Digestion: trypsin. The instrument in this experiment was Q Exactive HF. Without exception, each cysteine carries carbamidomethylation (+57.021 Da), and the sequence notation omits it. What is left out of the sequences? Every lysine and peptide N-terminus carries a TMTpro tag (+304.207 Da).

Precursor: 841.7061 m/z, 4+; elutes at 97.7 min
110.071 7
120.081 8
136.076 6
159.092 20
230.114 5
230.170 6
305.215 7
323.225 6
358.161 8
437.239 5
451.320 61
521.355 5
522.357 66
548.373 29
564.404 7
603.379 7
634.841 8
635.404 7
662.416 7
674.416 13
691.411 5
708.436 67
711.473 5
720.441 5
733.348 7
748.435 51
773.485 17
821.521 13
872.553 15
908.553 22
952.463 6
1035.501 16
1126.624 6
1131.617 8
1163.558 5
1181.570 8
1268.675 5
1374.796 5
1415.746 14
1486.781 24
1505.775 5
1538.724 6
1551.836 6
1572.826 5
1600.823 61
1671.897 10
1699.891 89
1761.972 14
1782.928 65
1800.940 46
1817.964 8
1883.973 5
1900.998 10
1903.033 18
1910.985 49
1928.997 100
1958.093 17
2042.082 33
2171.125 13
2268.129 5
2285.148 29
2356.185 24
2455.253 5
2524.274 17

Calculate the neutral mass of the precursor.
Applying (m/z − 1.00728) × 4 yields 3362.795 Da.

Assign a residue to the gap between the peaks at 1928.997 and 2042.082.
Gap 113.085: leucine or isoleucine (L/I), residue mass 113.084.

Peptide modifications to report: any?
No modifications to list.

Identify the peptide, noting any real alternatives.
CLGIPNTAHFANVTQIEDAVSLWAK
P(correct): 99%

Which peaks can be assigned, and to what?
110.071 (immonium H), 120.081 (immonium F), 159.092 (immonium W), 230.114 (int(TQ)), 305.215 (cleaved tag), 358.161 (int(IED)), 451.320 (y1), 522.357 (y2), 634.841 (b9^2), 691.411 (y3-NH3), 708.436 (y3), 720.441 (a4), 748.435 (b4), 821.521 (y4), 908.553 (y5), 1131.617 (b8), 1268.675 (b9), 1415.746 (b10), 1486.781 (b11), 1572.826 (a12), 1600.823 (b12), 1671.897 (a13), 1699.891 (b13), 1782.928 (b14-H2O), 1800.940 (b14), 1900.998 (a15), 1910.985 (b15-H2O), 1928.997 (b15), 2042.082 (b16), 2171.125 (b17), 2268.129 (b18-H2O)

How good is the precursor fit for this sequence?
Theory gives m/z 841.7058; the error is then +0.3 ppm.